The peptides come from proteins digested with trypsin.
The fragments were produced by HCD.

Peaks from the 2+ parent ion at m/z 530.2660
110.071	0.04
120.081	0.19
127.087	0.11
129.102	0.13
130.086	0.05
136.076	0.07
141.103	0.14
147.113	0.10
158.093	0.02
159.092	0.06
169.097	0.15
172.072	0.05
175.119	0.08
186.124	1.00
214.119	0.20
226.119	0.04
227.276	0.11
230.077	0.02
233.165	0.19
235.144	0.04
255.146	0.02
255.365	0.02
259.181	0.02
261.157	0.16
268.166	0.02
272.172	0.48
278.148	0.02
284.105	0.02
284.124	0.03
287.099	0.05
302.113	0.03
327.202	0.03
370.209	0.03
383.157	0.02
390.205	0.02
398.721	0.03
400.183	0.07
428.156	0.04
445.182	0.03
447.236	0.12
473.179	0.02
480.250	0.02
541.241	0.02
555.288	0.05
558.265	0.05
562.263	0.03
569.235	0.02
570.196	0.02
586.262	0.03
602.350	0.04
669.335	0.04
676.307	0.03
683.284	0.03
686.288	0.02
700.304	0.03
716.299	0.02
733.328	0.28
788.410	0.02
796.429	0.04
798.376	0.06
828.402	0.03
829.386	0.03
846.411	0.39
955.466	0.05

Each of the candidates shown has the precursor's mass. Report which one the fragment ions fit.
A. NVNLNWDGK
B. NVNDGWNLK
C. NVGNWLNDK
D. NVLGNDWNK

Option D, NVLGNDWNK. Looking at matched b and y ions, we get 4 for A, 4 for B, 4 for C and 9 for D.

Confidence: 99%
Identified fragments: {"y1": 147.113, "y2": 261.157, "y3": 447.236, "y4": 562.263, "y5": 676.307, "y6": 733.328, "y7": 846.411, "b2": 214.119, "b3": 327.202, "y1-H2O": 129.102, "y1-NH3": 130.086, "y6-NH3": 716.299, "y7-H2O": 828.402, "y7-NH3": 829.386, "a2": 186.124, "internal-GN": 172.072, "internal-ND": 230.077, "internal-GND": 287.099, "internal-DW": 302.113, "internal-LGND": 400.183, "internal-GNDW": 473.179, "Imm-W": 159.092}